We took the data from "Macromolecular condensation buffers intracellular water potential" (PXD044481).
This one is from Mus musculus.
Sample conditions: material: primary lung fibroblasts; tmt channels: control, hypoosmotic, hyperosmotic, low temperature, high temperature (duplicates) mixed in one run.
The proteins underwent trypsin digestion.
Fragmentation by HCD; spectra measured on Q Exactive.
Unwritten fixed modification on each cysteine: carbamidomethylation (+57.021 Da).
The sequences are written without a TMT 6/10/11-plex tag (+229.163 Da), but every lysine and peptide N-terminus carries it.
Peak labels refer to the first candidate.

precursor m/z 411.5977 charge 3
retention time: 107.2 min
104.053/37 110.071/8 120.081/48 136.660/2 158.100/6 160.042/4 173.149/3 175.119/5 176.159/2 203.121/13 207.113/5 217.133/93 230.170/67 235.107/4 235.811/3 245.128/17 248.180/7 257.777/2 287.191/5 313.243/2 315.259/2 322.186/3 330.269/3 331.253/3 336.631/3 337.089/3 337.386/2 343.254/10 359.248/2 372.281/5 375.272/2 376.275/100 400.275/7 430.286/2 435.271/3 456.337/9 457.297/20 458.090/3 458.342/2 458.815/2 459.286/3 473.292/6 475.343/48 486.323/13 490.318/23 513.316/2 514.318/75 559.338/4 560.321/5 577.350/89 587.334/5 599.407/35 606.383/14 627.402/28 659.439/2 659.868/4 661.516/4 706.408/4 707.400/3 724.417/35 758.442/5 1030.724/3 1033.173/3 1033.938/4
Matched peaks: y1 at 376.275; y2 at 475.343; y3 at 606.383; b1 at 287.191; b2 at 400.275; b3 at 457.297; b4 at 514.318; b5 at 627.402; b6 at 758.442; y1-NH3 at 359.248; a2 at 372.281; a4 at 486.323; a5 at 599.407; imm M at 104.053; tag ion at 230.170
Best match: GLGGIMVK
How sure: confident, 99%
Formula: C50[13C]8H103N11[15N]2O13S
Precursor mass error: -1.2 ppm
Intensity explained: 49%
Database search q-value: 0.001
From protein: Metastasis-associated protein MTA2 (Mta2, Q9R190)
Protein positions: 552-559